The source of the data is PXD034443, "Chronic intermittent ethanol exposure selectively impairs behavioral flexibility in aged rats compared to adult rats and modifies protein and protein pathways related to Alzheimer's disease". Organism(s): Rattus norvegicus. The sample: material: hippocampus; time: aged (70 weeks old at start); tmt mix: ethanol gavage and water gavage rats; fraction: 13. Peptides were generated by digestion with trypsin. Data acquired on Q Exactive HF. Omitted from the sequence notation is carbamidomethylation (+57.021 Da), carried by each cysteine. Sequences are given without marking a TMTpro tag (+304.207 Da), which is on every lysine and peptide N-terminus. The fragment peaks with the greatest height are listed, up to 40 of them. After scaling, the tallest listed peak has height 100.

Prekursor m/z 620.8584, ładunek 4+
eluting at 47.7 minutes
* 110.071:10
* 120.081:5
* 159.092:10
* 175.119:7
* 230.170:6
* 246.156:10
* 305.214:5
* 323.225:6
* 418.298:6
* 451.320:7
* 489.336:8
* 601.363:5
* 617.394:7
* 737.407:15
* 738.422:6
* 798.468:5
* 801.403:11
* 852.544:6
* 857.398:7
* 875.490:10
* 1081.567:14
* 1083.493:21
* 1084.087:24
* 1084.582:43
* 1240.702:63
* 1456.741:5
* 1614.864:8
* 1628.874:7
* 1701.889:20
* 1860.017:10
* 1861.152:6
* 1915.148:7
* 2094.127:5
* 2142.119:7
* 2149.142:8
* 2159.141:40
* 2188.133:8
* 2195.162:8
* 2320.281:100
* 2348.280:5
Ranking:
1. KDIKPEYQYMPR (0.65)
Neutral mass: 2479.404 Da
Labelled peaks:
175.12 y1
857.40 y6
1083.49 y8
1628.87 y10
852.54 b2
1915.15 b8
305.21 intact tag